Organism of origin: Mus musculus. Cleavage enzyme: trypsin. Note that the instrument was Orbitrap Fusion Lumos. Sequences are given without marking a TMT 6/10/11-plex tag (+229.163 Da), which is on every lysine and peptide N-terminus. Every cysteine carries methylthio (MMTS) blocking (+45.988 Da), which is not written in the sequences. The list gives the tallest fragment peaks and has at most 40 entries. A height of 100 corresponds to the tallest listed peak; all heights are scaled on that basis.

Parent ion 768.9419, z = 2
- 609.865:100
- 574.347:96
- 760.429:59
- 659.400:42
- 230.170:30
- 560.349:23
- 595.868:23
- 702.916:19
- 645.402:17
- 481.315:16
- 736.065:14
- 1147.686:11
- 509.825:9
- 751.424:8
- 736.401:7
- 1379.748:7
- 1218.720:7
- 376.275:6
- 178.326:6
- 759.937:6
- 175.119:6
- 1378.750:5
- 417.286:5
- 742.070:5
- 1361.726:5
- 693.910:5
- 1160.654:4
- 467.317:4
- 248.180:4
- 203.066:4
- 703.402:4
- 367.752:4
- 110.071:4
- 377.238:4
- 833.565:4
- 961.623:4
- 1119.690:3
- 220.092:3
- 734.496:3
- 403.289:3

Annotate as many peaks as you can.
| m/z | ion |
|---|---|
| 220.092 | y2 +SN |
| 1160.654 | y9 |
| 377.238 | b1 +F |
| 734.496 | b2 +K |
| 833.565 | b3 +V |
| 961.623 | b4 +Q |
| 509.825 | b5²⁺ +G |
| 1147.686 | b6 +E |
| 574.347 | b6²⁺ |
| 1218.720 | b7 +A |
| 609.865 | b7²⁺ |
| 659.400 | b8²⁺ +V |
| 702.916 | b9²⁺ +S |
| 203.066 | y2-NH3 |
| 693.910 | b9-H2O²⁺ |
| 1119.690 | a6 |
| 759.937 | p-H2O²⁺ |
| 760.429 | p-NH3²⁺ |
| 230.170 | tag ion |

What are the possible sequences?
FKVQGEAVSN - firm

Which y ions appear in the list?
y2 and y9.

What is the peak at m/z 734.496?
Assignment for m/z 734.496: b2, i.e. the first 2 residues (FK), charge 1+.